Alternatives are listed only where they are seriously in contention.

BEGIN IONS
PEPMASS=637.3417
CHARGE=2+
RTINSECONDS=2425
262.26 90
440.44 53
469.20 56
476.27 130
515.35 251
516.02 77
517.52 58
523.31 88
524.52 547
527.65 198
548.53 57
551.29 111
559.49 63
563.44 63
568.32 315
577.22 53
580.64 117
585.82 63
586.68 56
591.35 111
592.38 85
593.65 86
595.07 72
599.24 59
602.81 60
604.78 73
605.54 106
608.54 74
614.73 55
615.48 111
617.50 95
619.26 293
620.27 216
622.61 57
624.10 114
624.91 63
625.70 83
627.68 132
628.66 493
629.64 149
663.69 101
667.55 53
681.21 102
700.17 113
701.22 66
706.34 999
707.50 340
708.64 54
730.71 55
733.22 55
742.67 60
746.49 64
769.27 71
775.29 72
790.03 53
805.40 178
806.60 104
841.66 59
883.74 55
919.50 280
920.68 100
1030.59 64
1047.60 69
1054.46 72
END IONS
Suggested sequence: LLQNVN(deam)DTLSR - strong
Mods: deamidation on N6
Calculated monoisotopic mass: 1272.6674 Da
Precursor mass error: +1.2 ppm
Share of listed intensity explained: 49%
Bond coverage: 7 of 10
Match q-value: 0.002
From protein: E3 ubiquitin-protein ligase TRIM38 (TRIM38, O00635)
Protein positions: 244-254
Taxon: Homo sapiens
Observed mass: 1272.669 Da
Stretches of unproven order: T8-L9, S10-R11
Fragment annotation:
262.26: y_2
476.27: y_4
591.35: y_5
706.34: y_6
805.40: y_7
919.50: y_8
1047.60: y_9
524.52: y_9++
469.20: b_4
568.32: b_5
515.35: y_9-H2O++
551.29: b_5-NH3
628.66: precursor-H2O++
707.50: y_6 iso1
920.68: y_8 iso1

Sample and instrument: Taxonomy: Homo sapiens. The digestion used trypsin. The instrument in this experiment was LTQ Orbitrap Velos; ions were fragmented by CID. MS2 resolution: low (0.5 m/z tolerance).